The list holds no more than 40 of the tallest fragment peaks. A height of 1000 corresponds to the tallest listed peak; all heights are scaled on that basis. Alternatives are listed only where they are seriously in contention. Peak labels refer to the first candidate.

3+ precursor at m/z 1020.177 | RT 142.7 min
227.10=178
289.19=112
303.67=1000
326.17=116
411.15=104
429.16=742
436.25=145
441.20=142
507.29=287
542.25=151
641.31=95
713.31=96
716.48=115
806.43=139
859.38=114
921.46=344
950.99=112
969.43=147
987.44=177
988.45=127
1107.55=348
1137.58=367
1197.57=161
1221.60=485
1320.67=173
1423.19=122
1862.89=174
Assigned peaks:
289.19 → y3
436.25 → y4
507.29 → y5
806.43 → y8
921.46 → y9
1107.55 → y11
1221.60 → y12
1320.67 → y13
859.38 → b7
987.44 → b8
1197.57 → b10
713.31 → b6-NH3
969.43 → b8-H2O
227.10 → int(PE)
429.16 → int(PESD)
641.31 → int(PESDIV)
Proposed peptide: QLMEDLEQPIPESDIVNSVDEAVAFAAK
Assignment confidence: 90%
Source protein: Carbamoyl phosphate synthase large chain (carB, Q8DUP3)
Taxon: Streptococcus mutans
Neutral mass: 3057.509 Da
Order not fixed by the main ion series: Q1-E7, P9-I10, P11-I15, S18-V19, E21-V23, A26-K28

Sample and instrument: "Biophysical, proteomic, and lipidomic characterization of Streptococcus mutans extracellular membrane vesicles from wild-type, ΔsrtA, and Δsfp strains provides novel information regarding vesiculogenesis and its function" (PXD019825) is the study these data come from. Organism(s): Streptococcus mutans serotype C. Sample details: material: cytoplasmic membrane; medium: Terleckyj defined medium; genotype: wild type. Proteolysis: trypsin. Instrument used: Q Exactive HF.